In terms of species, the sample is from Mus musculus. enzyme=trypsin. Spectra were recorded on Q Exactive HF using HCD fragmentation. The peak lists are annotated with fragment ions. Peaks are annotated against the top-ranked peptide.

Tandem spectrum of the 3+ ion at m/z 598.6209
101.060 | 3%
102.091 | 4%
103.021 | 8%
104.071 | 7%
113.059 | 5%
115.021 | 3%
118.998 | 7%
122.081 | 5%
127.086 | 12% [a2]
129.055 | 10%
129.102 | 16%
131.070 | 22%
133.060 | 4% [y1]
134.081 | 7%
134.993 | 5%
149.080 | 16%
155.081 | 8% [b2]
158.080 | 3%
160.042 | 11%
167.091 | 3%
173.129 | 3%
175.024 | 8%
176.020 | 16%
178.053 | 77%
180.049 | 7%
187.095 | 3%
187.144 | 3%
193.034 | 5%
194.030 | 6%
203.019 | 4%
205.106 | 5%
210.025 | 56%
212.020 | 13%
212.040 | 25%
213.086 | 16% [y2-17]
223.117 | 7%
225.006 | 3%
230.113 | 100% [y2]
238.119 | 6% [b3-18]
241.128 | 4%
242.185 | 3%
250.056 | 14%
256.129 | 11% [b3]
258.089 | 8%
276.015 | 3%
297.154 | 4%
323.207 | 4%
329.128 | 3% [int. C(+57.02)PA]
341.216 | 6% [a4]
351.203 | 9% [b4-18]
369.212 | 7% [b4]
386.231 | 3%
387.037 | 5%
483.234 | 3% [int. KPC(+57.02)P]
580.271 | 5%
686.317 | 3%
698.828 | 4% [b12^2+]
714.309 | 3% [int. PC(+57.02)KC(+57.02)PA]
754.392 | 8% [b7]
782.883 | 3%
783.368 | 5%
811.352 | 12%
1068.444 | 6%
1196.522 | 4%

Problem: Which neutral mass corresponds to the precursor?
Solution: Multiplying (m/z − 1.00728) by 3 gives a neutral mass of 1792.841 Da.

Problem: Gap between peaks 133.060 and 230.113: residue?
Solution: A difference of 97.053 is observed; it matches proline (P), residue mass 97.053.

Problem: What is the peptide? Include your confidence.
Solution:
  GPTIKPC(+57.02)PPC(+57.02)KC(+57.02)PAPN	very high, 99%